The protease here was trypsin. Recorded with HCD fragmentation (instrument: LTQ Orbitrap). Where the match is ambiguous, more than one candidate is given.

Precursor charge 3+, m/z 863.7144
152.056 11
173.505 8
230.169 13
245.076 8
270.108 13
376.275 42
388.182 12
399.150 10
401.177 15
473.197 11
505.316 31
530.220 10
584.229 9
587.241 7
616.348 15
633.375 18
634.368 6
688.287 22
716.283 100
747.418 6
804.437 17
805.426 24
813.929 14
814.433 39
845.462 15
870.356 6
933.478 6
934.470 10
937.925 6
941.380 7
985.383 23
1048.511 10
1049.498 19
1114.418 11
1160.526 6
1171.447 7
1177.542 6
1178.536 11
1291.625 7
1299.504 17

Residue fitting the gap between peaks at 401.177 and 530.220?
The residue matching the gap of 129.043 is glutamate (E), residue mass 129.043.

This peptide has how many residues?
Peptide length = 21 residues.

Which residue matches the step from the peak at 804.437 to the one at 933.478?
That is a gap of 129.041, so it matches glutamate (E) (residue mass 129.043).

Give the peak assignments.
y1+ = 376.275 | y2+ = 505.316 | y3+ = 633.375 | y4+ = 747.418 | y5+ = 804.437 | y6+ = 933.478 | y7+ = 1048.511 | y8+ = 1177.542 | b3+ = 401.177 | b4+ = 530.220 | b5+ = 587.241 | b6+ = 716.283 | b8+ = 870.356 | b9+ = 985.383 | b10+ = 1114.418 | b11+ = 1171.447 | b12+ = 1299.504 | y3-NH3+ = 616.348 | y8-NH3+ = 1160.526 | a6+ = 688.287 | int. ED = 245.076 | int. PGD = 270.108 | int. EPGD = 399.150 | int. PGDEGQ = 584.229 | cleaved tag = 230.169

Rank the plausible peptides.
1) REDEGEPGDEGQLEDEGNQEK(+229.16) | confident, 99%

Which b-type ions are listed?
b3, b4, b5, b6, b8, b9, b10, b11 and b12.

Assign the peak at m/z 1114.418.
m/z 1114.418 is due to b10+, that is, the first 10 residues (REDEGEPGDE), charge 1+.